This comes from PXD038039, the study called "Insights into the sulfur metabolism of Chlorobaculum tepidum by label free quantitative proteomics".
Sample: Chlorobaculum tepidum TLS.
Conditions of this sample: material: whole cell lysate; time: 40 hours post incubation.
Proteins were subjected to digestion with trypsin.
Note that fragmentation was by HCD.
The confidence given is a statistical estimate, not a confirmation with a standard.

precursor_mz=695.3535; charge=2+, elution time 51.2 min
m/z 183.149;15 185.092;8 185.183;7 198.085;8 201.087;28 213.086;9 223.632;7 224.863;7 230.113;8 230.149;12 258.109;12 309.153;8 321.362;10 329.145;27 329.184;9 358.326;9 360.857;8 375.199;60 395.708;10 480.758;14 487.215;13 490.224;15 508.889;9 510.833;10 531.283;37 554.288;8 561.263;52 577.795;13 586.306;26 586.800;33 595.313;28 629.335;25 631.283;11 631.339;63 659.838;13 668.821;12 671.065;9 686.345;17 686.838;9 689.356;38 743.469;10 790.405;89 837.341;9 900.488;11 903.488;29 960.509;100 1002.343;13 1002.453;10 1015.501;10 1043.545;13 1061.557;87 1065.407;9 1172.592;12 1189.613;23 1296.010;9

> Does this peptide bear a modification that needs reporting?
No reportable modification.

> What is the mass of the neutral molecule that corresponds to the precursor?
Neutral mass = 2 × (m/z − 1.00728) = 1388.692 Da.

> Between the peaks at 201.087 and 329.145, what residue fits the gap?
Subtraction gives 128.058, which matches the residue mass of glutamine (Q) (128.059).

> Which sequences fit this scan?
AEQTGLTKADAER
Match confidence: 99%

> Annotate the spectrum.
201.087,b2+
230.113,int QT
230.149,int TK
258.109,int EQ
329.145,b3+
375.199,y3+
395.708,y7++
480.758,y9++
487.215,b5+
490.224,y4+
531.283,y10++
561.263,y5+
586.306,y11-H2O++
586.800,y11-NH3++
595.313,y11++
659.838,y12++
686.345,prec-H2O++
686.838,prec-NH3++
689.356,y6+
790.405,y7+
903.488,y8+
960.509,y9+
1015.501,b10+
1043.545,y10-H2O+
1061.557,y10+
1172.592,y11-NH3+
1189.613,y11+

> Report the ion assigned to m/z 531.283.
The ion at m/z 531.283 is y10++, corresponding to the last 10 residues (TGLTKADAER), charge 2+.